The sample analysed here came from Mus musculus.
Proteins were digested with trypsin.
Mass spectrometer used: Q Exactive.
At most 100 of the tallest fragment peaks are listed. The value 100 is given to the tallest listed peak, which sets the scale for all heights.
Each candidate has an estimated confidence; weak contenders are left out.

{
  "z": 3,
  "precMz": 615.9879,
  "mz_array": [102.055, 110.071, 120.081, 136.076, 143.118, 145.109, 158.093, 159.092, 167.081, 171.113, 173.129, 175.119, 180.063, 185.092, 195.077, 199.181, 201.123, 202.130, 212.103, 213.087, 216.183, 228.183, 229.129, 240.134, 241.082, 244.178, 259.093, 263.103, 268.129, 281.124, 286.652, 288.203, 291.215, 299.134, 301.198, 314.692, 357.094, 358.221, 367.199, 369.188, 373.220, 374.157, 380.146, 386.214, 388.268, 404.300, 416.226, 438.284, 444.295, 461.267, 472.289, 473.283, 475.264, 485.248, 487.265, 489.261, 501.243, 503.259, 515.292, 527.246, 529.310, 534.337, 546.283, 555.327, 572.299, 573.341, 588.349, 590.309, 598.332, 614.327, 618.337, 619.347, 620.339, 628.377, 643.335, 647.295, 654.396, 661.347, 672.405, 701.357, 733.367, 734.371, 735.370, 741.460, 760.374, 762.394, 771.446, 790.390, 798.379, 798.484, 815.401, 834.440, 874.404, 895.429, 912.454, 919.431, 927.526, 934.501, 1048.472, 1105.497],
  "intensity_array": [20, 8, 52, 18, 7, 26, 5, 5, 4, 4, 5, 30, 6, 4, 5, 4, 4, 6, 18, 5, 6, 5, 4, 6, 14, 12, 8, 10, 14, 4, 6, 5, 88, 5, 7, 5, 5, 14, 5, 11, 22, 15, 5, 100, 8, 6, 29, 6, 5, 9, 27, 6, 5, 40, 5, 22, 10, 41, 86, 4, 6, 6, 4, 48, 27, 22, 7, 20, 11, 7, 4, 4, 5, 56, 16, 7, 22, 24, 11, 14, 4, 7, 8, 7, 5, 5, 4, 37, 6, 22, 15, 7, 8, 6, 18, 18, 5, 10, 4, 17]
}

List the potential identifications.
(+144.10)-VEVTVFDPNSLDPNR
Probability: 0.99

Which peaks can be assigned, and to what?
102.055 [imm. E] | 120.081 [imm. F] | 145.109 [intact tag] | 158.093 [y1-NH3] | 175.119 [y1] | 216.183 [a1] | 244.178 [b1] | 281.124 [int PNS-H2O] | 299.134 [int PNS] | 369.188 [y3-NH3] | 373.220 [b2] | 386.214 [y3] | 444.295 [a3] | 472.289 [b3] | 501.243 [y4] | 527.246 [int PNSLD] | 555.327 [b4-H2O] | 573.341 [b4] | 614.327 [y5] | 654.396 [b5-H2O] | 672.405 [b5] | 701.357 [y6] | 798.379 [y7-NH3] | 815.401 [y7] | 895.429 [y8-NH3] | 912.454 [y8] | 934.501 [b7]

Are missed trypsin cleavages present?
The peptide contains none.

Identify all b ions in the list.
b1, b2, b3, b4, b5 and b7.

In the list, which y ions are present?
y1, y3, y4, y5, y6, y7 and y8.

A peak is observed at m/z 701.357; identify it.
The peak at m/z 701.357 is the ion y6, which here means the last 6 residues (SLDPNR), charge 1+.